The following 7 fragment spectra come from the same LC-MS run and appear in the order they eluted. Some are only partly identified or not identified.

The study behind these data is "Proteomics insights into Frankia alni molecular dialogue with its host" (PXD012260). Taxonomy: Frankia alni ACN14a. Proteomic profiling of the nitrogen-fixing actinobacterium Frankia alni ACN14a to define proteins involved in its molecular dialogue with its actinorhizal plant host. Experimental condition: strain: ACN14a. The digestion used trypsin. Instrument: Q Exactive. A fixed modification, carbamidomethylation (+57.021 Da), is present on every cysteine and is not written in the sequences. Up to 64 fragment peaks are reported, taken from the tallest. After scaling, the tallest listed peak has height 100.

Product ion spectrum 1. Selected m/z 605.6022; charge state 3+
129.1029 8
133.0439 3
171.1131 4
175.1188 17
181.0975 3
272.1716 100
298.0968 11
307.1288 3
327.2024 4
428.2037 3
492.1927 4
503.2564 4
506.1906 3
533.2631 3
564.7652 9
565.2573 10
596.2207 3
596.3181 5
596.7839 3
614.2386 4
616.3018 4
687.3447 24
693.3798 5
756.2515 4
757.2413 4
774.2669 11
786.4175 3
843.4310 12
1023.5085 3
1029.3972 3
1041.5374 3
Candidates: {"CHTNTCPTGVATQDPR": "99%"}
Error: +0.7 ppm
Annotation: 175.1188: y1, 272.1716: y2, 616.3018: y5, 687.3447: y6, 786.4175: y7, 843.4310: y8, 1041.5374: y10, 298.0968: b2, 614.2386: b5, 774.2669: b6, 1029.3972: b9, 1023.5085: y10-H2O, 596.2207: b5-H2O, 756.2515: b6-H2O, 757.2413: b6-NH3, 506.1906: b9-H2O^2+, 133.0439: a1, 171.1131: int VA

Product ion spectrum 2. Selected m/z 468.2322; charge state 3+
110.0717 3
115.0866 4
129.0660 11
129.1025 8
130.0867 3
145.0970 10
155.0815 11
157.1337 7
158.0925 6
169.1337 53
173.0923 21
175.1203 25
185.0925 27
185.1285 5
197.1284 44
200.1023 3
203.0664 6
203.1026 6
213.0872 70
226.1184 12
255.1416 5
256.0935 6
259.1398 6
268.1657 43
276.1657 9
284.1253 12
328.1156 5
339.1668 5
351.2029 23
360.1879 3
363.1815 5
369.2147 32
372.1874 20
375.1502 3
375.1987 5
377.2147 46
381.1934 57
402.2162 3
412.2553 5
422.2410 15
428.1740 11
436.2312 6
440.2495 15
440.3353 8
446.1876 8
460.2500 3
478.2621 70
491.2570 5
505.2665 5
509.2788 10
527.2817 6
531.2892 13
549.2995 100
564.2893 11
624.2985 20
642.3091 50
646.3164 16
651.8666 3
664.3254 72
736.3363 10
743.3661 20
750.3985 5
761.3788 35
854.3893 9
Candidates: {"ALAGDVDTSTGPGNK": "80%", "other": "20%"}
Annotation: 761.3788: y8, 381.1934: y8^2+, 185.1285: b2, 527.2817: b6, 642.3091: b7, 129.1025: y1-H2O, 130.0867: y1-NH3, 372.1874: y8-H2O^2+, 624.2985: b7-H2O, 157.1337: a2

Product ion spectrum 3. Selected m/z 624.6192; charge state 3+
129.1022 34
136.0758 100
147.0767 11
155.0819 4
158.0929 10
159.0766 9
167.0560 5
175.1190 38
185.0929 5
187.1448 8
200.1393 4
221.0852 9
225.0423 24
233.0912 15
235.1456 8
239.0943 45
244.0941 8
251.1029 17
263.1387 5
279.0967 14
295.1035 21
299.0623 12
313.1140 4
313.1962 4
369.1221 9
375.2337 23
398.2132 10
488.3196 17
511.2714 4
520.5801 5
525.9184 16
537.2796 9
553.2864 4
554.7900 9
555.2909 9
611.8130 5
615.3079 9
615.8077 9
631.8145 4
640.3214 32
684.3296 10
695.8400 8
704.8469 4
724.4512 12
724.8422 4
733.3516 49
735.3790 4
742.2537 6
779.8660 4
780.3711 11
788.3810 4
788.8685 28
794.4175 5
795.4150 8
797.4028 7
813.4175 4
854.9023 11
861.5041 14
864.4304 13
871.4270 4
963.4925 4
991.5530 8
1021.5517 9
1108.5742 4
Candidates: {"YDQGEGNSCHVHLSLR": "99%"}
Error: -1.2 ppm
Annotation: 175.1190: y1, 375.2337: y3, 488.3196: y4, 313.1962: y5^2+, 724.4512: y6, 861.5041: y7, 1021.5517: y8, 511.2714: y8^2+, 1108.5742: y9, 554.7900: y9^2+, 611.8130: y10^2+, 640.3214: y11^2+, 704.8469: y12^2+, 733.3516: y13^2+, 854.9023: y15^2+, 279.0967: b2, 158.0929: y1-NH3, 631.8145: y11-NH3^2+, 695.8400: y12-H2O^2+, 724.8422: y13-NH3^2+, 788.3810: y14-H2O^2+, 788.8685: y14-NH3^2+, 251.1029: a2, 244.0941: int DQ, 136.0758: Imm-Y, 555.2909: y9^2+ 13C

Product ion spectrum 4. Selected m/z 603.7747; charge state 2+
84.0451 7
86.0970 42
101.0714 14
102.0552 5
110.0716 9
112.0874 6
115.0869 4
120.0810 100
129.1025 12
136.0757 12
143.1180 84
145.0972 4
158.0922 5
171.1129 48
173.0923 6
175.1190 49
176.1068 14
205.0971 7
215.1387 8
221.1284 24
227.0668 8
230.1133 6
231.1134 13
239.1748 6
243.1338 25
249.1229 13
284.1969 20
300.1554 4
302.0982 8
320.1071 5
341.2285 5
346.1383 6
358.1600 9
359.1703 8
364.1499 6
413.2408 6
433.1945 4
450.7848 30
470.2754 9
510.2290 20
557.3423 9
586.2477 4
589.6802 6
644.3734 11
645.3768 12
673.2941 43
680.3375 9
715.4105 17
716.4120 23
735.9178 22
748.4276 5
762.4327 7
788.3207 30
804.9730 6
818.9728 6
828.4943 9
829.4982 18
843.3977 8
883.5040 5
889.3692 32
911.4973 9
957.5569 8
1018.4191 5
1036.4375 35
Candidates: {"AVFTDYGYDR": "99%"}
Error: -0.4 ppm
Annotation: 175.1190: y1, 510.2290: y4, 673.2941: y5, 788.3207: y6, 889.3692: y7, 1036.4375: y8, 171.1129: b2, 158.0922: y1-NH3, 1018.4191: y8-H2O, 143.1180: a2, 221.1284: int FT-CO, 231.1134: int FT-H2O, 249.1229: int FT, 346.1383: int FTD-H2O, 364.1499: int FTD, 112.0874: Imm-R-NH3, 120.0810: Imm-F, 136.0757: Imm-Y

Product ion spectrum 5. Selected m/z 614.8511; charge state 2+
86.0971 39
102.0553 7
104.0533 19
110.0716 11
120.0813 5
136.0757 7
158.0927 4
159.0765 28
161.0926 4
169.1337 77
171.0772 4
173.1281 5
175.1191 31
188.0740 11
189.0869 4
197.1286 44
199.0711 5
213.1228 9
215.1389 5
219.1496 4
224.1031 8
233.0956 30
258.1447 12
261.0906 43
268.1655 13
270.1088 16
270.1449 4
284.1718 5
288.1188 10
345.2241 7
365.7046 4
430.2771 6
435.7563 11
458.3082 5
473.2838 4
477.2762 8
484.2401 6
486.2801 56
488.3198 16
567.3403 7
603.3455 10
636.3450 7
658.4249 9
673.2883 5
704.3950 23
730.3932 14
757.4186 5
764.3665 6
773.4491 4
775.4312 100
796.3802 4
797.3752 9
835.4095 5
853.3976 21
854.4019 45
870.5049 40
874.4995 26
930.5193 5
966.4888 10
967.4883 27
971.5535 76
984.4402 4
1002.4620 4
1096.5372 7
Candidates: {"TGVPVATDTLVR": "99%"}
Error: +4.3 ppm
Annotation: 175.1191: y1, 488.3198: y4, 603.3455: y5, 704.3950: y6, 775.4312: y7, 874.4995: y8, 971.5535: y9, 486.2801: y9^2+, 159.0765: b2, 258.1447: b3, 158.0927: y1-NH3, 757.4186: y7-H2O, 477.2762: y9-H2O^2+, 169.1337: int VP-CO, 197.1286: int VP, 215.1389: int TL, 268.1655: int PVA, 270.1088: int ATD-H2O, 288.1188: int ATD, 484.2401: int PVATD, 86.0971: Imm-L/I
Likely also present: MEIGCYQGLR [z=2] - 261.0906: b2, 345.2241: y3, 473.2838: y4, 636.3450: y5, 796.3802: y6, 853.3976: y7, 966.4888: y8

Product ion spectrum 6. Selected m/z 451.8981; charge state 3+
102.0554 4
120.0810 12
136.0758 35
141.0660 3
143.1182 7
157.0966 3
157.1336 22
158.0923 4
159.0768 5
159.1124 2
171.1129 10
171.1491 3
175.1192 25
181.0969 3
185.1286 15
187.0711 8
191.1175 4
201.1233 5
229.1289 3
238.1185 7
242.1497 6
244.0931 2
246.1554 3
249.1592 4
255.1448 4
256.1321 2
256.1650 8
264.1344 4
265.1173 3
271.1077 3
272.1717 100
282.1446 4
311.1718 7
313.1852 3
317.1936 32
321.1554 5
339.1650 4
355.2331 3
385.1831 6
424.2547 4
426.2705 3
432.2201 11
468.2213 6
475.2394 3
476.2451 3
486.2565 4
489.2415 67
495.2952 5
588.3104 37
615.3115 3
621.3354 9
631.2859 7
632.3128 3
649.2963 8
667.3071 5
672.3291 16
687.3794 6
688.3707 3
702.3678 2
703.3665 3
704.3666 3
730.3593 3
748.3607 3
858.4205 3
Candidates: {"FGPTTYVVGDAAR": "99%"}
Error: +0.0 ppm
Annotation: 175.1192: y1, 246.1554: y2, 317.1936: y3, 432.2201: y4, 489.2415: y5, 588.3104: y6, 687.3794: y7, 476.2451: y9^2+, 667.3071: b6, 158.0923: y1-NH3, 229.1289: y2-NH3, 385.1831: b4-H2O, 649.2963: b6-H2O, 748.3607: b7-H2O, 157.0966: int VG, 159.0768: int DA-CO, 187.0711: int DA, 244.0931: int GDA, 265.1173: int TY, 120.0810: Imm-F, 136.0758: Imm-Y
Likely also present: ALAVAASVGEVDPR [z=3] - 185.1286: b2, 256.1650: b3, 272.1717: y2, 355.2331: b4, 426.2705: b5, 615.3115: y5, 672.3291: y6

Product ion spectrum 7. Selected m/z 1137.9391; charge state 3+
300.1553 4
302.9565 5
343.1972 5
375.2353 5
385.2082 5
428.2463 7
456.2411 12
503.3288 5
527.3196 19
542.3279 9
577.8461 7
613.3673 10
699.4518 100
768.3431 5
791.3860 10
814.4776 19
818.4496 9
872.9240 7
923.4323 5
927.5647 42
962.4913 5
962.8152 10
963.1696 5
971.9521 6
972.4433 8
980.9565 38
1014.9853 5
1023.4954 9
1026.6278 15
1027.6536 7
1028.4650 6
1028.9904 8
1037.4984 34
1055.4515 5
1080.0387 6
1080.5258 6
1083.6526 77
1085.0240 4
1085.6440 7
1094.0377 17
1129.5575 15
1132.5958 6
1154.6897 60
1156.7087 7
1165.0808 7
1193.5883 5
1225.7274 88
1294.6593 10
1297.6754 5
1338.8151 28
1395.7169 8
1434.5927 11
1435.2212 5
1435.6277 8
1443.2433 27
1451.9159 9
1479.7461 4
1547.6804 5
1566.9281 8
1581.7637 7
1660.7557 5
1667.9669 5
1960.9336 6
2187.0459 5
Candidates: {"VKDLAPGHGYNAATGEYTDLIAAGVIDPVKVTR": "99%"}
Error: +3.5 ppm
Annotation: 375.2353: y3, 503.3288: y4, 699.4518: y6, 814.4776: y7, 927.5647: y8, 1026.6278: y9, 1083.6526: y10, 542.3279: y10^2+, 1154.6897: y11, 577.8461: y11^2+, 1225.7274: y12, 613.3673: y12^2+, 1338.8151: y13, 1566.9281: y15, 1667.9669: y16, 1297.6754: y25^2+, 1443.2433: y28^2+, 343.1972: b3, 527.3196: b5, 818.4496: b8, 1294.6593: b13, 1395.7169: b14, 1581.7637: b16, 791.3860: b16^2+, 872.9240: b17^2+, 923.4323: b18^2+, 980.9565: b19^2+, 1037.4984: b20^2+, 1094.0377: b21^2+, 1129.5575: b22^2+, 1165.0808: b23^2+, 1193.5883: b24^2+, 971.9521: b19-H2O^2+, 972.4433: b19-NH3^2+, 1028.9904: b20-NH3^2+, 1085.0240: b21-H2O^2+, 300.1553: int DLA, 385.2082: int GVID